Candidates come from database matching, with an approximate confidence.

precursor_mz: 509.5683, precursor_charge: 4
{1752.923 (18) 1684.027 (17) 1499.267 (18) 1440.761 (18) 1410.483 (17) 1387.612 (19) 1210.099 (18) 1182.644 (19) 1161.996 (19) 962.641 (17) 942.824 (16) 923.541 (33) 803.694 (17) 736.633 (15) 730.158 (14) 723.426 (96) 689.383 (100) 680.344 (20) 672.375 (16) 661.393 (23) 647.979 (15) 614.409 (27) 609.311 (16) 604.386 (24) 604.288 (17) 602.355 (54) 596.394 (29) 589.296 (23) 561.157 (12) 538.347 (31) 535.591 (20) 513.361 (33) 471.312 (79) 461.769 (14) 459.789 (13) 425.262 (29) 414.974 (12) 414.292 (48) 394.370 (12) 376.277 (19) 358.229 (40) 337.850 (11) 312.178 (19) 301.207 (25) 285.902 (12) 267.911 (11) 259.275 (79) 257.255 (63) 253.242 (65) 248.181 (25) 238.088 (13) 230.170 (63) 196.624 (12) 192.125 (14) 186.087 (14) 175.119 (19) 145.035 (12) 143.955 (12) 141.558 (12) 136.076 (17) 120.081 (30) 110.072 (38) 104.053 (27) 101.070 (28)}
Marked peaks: 376.277: y1; 604.386: y3; 538.347: y5 2+; 301.207: b1; 414.292: b2; 513.361: b3; 614.409: b4; 596.394: b4-H2O; 101.070: immonium Q; 120.081: immonium F; 230.170: tag ion
Proposed peptide: [+229.1629]-ALVTQAFNK[+229.1629]LDK[+229.1629]
Confidence in the match: 99%
Next best: -
Elemental formula: C85[13C]12H162N19[15N]3O24 | Calculated mass: 2034.2446 Da | Mass error: -0.2 ppm | Backbone bonds with an ion: 7 of 11 | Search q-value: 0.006 | Precursor neutral mass: 2034.244 Da | Order taken from the database: Q5-F7, N8-K9, L10-D11

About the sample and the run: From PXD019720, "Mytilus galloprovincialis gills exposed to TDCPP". Sample origin: Mytilus galloprovincialis. The proteins underwent trypsin digestion. The instrument used was LTQ Orbitrap Elite.